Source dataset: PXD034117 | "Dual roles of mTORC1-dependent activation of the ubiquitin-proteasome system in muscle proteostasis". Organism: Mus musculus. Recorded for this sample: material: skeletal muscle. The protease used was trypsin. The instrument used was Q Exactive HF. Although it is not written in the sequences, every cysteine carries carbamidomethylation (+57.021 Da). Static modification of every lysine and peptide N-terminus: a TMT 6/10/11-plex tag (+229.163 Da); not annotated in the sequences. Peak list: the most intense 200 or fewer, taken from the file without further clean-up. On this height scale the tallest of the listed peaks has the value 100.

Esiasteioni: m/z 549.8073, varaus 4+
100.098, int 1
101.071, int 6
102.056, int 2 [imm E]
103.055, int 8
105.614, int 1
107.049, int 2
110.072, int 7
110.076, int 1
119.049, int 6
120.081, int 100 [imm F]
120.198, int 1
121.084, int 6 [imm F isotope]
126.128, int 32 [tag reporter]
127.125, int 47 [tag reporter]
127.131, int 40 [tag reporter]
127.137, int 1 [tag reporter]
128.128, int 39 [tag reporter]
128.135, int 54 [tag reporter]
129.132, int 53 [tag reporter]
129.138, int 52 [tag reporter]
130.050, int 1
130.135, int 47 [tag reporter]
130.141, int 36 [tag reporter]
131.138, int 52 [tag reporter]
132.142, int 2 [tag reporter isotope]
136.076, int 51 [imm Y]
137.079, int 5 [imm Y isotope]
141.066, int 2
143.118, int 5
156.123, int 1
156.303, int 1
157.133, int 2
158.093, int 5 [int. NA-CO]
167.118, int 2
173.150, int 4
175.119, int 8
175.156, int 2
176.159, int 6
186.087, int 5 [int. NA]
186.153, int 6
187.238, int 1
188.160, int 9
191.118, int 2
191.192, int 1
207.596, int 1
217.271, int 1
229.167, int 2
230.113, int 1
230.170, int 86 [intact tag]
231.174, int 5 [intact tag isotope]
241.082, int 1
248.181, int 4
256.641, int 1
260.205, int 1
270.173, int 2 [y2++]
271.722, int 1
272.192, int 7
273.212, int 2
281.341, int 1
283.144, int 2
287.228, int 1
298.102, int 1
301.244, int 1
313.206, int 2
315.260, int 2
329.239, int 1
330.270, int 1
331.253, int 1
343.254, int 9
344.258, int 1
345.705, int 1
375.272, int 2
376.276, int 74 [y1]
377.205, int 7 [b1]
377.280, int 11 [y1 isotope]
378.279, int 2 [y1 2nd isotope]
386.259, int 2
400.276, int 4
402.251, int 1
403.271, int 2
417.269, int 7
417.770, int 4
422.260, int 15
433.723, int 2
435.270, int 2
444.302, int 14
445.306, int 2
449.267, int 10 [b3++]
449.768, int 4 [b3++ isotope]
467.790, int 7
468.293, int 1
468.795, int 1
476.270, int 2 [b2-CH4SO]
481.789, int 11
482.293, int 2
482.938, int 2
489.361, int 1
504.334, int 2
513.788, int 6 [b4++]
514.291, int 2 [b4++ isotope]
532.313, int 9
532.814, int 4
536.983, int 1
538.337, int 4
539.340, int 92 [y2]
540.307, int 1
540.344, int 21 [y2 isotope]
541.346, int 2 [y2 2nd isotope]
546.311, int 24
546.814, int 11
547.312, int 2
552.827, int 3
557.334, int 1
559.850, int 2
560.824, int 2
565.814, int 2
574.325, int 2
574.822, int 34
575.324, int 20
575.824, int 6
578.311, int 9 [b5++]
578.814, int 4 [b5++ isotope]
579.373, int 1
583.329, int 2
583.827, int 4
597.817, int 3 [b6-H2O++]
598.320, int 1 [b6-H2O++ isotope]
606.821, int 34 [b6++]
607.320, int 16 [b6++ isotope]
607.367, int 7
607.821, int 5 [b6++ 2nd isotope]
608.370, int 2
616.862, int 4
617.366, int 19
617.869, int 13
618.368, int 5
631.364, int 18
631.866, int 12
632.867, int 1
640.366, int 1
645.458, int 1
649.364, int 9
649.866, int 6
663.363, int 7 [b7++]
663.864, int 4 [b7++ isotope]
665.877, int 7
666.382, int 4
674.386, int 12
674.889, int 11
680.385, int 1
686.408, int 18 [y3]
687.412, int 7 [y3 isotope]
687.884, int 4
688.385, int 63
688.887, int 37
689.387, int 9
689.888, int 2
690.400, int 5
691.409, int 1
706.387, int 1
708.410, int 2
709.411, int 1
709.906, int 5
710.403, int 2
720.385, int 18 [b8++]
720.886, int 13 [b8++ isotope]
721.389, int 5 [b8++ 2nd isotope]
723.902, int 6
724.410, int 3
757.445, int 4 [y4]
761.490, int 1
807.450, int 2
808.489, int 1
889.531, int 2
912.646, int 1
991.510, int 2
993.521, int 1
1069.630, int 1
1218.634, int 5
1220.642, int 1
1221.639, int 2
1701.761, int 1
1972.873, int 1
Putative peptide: M[+15.9949]YKEEGLNAFYK - very high
Modified residues: oxidation on M1 | Calculated mass: 2195.1905 Da | Error: +4.4 ppm | Share of listed intensity explained: 63% | Bonds covered: 10 of 11 | Protein: Solute carrier family 25 member 3 (Slc25a3, Q8VEM8) | Location: 202-213 | Protein's organism: Mus musculus | Precursor neutral mass: 2195.200 Da